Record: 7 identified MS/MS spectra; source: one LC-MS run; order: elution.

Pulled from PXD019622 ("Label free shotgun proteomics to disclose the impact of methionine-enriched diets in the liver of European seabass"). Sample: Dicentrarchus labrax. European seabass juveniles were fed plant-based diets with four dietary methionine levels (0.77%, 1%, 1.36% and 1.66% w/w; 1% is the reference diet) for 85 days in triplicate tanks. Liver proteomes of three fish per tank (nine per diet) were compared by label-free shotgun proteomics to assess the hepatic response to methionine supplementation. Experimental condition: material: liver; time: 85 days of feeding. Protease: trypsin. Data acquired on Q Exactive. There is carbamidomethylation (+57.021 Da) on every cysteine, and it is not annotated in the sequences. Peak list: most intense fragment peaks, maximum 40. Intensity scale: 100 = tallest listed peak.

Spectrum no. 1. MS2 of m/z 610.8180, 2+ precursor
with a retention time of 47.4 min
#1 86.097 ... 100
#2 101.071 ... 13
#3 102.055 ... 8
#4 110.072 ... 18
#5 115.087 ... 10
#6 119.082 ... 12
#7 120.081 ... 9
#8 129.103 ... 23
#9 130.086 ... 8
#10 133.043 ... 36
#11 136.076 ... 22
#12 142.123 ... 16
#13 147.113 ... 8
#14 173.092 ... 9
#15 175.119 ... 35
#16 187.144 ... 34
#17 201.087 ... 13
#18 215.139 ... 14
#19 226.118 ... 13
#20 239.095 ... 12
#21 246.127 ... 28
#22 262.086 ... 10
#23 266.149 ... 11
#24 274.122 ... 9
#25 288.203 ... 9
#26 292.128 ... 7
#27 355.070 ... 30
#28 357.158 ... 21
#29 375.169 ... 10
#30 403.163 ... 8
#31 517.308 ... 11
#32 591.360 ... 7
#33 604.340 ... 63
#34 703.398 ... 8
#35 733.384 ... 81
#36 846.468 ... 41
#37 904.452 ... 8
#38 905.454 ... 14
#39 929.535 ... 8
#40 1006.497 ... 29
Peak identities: 175.119 (y1) | 288.203 (y2) | 517.308 (y4) | 604.340 (y5) | 733.384 (y6) | 846.468 (y7) | 1006.497 (y8) | 215.139 (b2) | 375.169 (b3) | 357.158 (b3-H2O) | 187.144 (a2) | 246.127 (internal-CL-CO) | 262.086 (internal-TC) | 274.122 (internal-CL) | 403.163 (internal-CLE) | 86.097 (immonium L/I) | 101.071 (immonium Q) | 102.055 (immonium E) | 133.043 (immonium C(cam))
Peptide: LTCLESTQLR (near certain, 99%)

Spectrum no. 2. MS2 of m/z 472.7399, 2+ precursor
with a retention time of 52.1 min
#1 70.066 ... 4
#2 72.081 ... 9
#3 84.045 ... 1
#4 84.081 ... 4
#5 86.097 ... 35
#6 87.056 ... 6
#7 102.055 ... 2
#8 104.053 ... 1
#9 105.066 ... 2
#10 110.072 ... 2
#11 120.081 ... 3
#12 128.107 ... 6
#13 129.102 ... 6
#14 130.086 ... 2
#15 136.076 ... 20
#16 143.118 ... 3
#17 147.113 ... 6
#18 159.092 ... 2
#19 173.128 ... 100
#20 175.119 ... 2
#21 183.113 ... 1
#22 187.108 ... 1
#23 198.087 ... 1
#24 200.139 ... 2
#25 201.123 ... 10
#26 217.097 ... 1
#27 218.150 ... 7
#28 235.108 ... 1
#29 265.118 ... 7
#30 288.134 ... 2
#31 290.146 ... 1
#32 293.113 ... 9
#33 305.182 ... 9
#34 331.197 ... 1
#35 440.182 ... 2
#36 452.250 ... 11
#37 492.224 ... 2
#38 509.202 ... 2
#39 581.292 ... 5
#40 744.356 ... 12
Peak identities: 147.113 (y1) | 218.150 (y2) | 305.182 (y3) | 452.250 (y4) | 581.292 (y5) | 744.356 (y6) | 201.123 (b2) | 129.102 (y1-H2O) | 130.086 (y1-NH3) | 200.139 (y2-H2O) | 183.113 (b2-H2O) | 173.128 (a2) | 217.097 (internal-FS-H2O) | 235.108 (internal-FS) | 265.118 (internal-YE-CO) | 293.113 (internal-YE) | 440.182 (internal-YEF) | 84.045 (immonium E-H2O) | 84.081 (immonium K-NH3) | 86.097 (immonium L/I) | 102.055 (immonium E) | 120.081 (immonium F) | 136.076 (immonium Y)
Peptide: SIYEFSAK (near certain, 99%)

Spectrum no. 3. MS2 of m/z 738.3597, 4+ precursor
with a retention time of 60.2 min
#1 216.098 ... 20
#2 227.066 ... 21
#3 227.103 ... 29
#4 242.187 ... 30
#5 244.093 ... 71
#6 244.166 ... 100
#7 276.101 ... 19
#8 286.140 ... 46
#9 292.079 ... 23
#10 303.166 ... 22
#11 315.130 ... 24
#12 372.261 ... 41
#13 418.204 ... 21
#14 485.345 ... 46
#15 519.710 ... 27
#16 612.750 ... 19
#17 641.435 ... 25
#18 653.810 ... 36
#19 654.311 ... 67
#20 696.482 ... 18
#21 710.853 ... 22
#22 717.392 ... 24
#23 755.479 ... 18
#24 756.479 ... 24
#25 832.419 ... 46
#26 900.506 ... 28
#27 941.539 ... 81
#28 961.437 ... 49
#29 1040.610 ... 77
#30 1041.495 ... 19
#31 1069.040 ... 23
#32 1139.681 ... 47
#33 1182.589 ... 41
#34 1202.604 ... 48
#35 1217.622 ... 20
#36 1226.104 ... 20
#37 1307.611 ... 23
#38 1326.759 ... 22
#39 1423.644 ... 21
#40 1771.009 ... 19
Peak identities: 244.166 (y2) | 372.261 (y3) | 485.345 (y4) | 641.435 (y6) | 755.479 (y7) | 941.539 (y9) | 1040.610 (y10) | 1139.681 (y11) | 1069.040 (y19^2) | 286.140 (b3) | 315.130 (internal-ADQ)
Peptide: VADQSSPEDDQSTHQWVVGENGVLKPK (very likely, 90%)

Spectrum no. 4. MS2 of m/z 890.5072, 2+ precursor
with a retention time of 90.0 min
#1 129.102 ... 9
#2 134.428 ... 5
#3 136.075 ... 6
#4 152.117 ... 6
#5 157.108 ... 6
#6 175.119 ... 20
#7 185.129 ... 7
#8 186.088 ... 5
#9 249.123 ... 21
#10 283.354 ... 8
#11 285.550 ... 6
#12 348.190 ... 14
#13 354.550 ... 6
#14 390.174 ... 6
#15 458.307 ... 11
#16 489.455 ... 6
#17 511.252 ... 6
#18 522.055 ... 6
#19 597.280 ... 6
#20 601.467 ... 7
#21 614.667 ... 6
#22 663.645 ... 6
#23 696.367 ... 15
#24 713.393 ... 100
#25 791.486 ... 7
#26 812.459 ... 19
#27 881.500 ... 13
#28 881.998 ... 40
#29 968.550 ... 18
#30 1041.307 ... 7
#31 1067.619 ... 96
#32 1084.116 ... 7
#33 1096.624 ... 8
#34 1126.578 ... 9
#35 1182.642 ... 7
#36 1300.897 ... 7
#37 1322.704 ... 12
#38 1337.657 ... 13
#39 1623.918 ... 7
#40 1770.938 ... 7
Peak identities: 175.119 (y1) | 458.307 (y4) | 968.550 (y9) | 1067.619 (y10) | 1182.642 (y11) | 1623.918 (y16) | 713.393 (b7) | 812.459 (b8) | 1322.704 (b13) | 157.108 (y1-H2O) | 696.367 (b7-NH3) | 881.500 (p-H2O^2) | 881.998 (p-NH3^2) | 185.129 (internal-AI) | 186.088 (internal-GQ) | 511.252 (internal-PVGQE)
Peptide: RTGAIVDVPVGQELLGR (very likely, 90%)

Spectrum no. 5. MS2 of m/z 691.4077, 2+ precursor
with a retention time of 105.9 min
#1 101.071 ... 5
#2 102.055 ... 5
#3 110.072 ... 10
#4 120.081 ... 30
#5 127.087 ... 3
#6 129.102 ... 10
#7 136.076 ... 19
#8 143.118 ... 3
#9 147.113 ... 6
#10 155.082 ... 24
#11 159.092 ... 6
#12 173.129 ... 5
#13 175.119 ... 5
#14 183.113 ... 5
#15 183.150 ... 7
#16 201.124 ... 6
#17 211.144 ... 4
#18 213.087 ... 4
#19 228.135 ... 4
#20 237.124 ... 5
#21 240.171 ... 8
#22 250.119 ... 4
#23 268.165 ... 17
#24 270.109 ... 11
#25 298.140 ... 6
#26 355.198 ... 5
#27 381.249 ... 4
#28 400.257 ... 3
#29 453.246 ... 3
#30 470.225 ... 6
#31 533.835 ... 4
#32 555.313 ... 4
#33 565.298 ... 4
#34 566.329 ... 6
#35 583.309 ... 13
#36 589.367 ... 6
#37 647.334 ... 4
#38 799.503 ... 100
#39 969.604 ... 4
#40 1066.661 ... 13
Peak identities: 175.119 (y1) | 589.367 (y5) | 799.503 (y7) | 400.257 (y7^2) | 969.604 (y9) | 1066.661 (y10) | 533.835 (y10^2) | 201.124 (b2) | 470.225 (b5) | 583.309 (b6) | 183.113 (b2-H2O) | 298.140 (b3-H2O) | 565.298 (b6-H2O) | 173.129 (a2) | 555.313 (a6) | 127.087 (internal-PG-CO) | 155.082 (internal-PG) | 183.150 (internal-IP-CO) | 211.144 (internal-IP) | 213.087 (internal-DP) | 268.165 (internal-PGI) | 270.109 (internal-DPG) | 381.249 (internal-GIPI)
Peptide: LSDPGIPITVLTR (near certain, 99%)

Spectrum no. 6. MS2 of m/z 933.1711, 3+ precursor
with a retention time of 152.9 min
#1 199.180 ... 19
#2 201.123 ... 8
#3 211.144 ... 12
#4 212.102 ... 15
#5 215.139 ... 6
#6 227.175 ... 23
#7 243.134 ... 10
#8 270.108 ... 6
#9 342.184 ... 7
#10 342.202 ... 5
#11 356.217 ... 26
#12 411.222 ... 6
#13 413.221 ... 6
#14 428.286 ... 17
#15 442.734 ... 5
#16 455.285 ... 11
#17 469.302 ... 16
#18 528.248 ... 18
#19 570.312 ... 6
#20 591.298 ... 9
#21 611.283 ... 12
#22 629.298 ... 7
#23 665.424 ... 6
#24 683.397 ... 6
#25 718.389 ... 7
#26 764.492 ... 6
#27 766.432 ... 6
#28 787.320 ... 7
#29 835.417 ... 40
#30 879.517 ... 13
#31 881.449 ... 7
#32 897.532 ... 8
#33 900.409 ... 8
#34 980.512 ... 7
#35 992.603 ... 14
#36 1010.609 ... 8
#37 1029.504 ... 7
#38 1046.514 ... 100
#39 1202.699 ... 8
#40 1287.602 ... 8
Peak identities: 591.298 (y5) | 835.417 (y7) | 1046.514 (y9) | 227.175 (b2) | 356.217 (b3) | 469.302 (b4) | 683.397 (b6) | 897.532 (b8) | 1010.609 (b9) | 879.517 (b8-H2O) | 992.603 (b9-H2O) | 199.180 (a2) | 211.144 (internal-LP) | 212.102 (internal-PN) | 215.139 (internal-IT) | 243.134 (internal-IE) | 342.184 (internal-PLM) | 342.202 (internal-ELV) | 413.221 (internal-PLMA) | 455.285 (internal-IELV) | 528.248 (internal-PLMAD) | 629.298 (internal-PLMADT)
Peptide: LIELVDITLPLMADTLPNPFSDEIK (very likely, 90%)

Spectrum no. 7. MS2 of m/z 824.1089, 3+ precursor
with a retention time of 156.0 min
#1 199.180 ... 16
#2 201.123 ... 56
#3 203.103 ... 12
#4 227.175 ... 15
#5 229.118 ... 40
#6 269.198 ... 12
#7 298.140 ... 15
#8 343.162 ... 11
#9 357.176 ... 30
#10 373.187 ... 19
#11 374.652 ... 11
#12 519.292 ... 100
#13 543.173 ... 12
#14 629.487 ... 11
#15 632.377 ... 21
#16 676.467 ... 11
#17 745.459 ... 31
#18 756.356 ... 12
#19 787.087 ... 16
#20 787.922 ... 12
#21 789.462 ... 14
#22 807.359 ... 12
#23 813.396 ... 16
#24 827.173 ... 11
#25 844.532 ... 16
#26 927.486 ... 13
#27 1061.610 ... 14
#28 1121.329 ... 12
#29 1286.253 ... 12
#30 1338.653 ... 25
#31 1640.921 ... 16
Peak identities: 519.292 (y4) | 632.377 (y5) | 745.459 (y6) | 844.532 (y7) | 229.118 (b2) | 357.176 (b4) | 813.396 (b8) | 201.123 (a2) | 199.180 (internal-IL-CO) | 227.175 (internal-IL) | 373.187 (internal-PFQ)
Peptide: DIAGLDEVINELQDTVILPFQK (very likely, 90%)